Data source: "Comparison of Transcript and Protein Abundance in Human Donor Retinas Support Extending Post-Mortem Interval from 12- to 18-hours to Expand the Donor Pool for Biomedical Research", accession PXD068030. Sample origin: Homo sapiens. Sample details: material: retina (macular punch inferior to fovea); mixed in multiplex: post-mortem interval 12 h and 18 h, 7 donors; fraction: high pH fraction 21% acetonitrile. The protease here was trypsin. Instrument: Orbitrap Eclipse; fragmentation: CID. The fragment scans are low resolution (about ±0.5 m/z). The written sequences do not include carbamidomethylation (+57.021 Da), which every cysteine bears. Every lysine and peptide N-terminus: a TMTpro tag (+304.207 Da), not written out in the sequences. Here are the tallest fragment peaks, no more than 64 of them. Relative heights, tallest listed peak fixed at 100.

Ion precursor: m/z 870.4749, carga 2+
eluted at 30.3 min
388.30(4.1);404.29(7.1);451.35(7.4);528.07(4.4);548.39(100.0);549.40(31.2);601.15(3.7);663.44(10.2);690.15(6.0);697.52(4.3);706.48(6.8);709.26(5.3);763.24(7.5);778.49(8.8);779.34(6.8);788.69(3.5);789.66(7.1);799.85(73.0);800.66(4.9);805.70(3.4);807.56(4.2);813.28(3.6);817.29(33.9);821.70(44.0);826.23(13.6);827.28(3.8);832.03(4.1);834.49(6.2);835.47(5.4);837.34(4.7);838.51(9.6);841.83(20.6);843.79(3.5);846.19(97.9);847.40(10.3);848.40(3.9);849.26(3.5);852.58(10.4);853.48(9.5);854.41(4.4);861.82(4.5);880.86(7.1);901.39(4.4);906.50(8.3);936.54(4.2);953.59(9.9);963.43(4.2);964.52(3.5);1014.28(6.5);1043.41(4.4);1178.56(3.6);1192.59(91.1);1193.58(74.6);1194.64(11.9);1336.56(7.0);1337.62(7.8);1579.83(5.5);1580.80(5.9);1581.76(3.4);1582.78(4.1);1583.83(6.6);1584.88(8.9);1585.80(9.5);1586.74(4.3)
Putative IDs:
#1 VSASEQGGGDPK | 99%
Modifications: only the fixed ones; Monoisotopic mass: 1738.9347 Da; Mass error: +0.3 ppm; Backbone bonds with an ion: 8 of 11; Protein: SUN domain-containing ossification factor (SUCO, Q9UBS9); Location: 221-232; Protein's organism: Homo sapiens; Measured neutral mass: 1738.935 Da
Ions assigned:
451.35 → y1
548.39 → y2
663.44 → y3
834.49 → y6
1178.56 → y9
404.29 → b1
778.49 → b5
906.50 → b6
963.43 → b7
1192.59 → b10
549.40 → y2 isotope
1193.58 → b10 isotope